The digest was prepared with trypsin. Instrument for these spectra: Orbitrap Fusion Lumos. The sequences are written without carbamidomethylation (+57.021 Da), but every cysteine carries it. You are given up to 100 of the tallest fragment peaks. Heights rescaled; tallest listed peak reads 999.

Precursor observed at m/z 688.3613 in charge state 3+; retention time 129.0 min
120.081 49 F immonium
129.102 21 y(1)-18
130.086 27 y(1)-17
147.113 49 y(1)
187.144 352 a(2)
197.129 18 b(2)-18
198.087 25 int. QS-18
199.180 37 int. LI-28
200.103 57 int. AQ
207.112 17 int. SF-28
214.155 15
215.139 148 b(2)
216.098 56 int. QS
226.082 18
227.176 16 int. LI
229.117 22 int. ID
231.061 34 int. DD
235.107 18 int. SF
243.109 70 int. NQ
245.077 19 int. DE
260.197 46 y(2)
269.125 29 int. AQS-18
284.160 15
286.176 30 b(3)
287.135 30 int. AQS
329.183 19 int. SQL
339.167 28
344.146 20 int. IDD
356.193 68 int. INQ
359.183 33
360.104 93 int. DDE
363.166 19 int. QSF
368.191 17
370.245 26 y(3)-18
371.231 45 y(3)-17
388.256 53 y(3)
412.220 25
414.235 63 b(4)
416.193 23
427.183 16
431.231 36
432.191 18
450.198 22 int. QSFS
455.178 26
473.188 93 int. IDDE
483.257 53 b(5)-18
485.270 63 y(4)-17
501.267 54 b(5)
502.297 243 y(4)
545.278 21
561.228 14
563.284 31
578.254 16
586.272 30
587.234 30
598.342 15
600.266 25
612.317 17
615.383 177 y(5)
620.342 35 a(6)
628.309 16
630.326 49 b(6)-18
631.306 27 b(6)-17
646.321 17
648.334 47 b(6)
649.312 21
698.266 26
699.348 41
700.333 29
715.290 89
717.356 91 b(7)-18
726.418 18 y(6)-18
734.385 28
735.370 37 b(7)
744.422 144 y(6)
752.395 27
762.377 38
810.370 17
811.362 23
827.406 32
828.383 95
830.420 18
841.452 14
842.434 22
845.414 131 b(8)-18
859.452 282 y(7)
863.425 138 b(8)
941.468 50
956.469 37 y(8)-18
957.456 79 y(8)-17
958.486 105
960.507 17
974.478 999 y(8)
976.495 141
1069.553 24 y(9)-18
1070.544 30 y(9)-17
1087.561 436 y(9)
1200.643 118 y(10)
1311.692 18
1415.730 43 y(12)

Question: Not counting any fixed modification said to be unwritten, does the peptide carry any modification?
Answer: No, there is none to report.

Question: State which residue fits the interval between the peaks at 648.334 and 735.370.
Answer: Difference 87.036, in line with serine (S) (residue mass 87.032).

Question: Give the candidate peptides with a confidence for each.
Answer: TIAQSFSQLIDDEINQIK 0.99

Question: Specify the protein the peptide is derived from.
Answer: Cytosolic protein (ACR79_13460, A0A133PZE9), residues 327 to 344 (not unique: other genes encoding it, 16).

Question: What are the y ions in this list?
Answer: y1, y2, y3, y4, y5, y6, y7, y8, y9, y10 and y12.

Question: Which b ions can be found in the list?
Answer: b2, b3, b4, b5, b6, b7 and b8.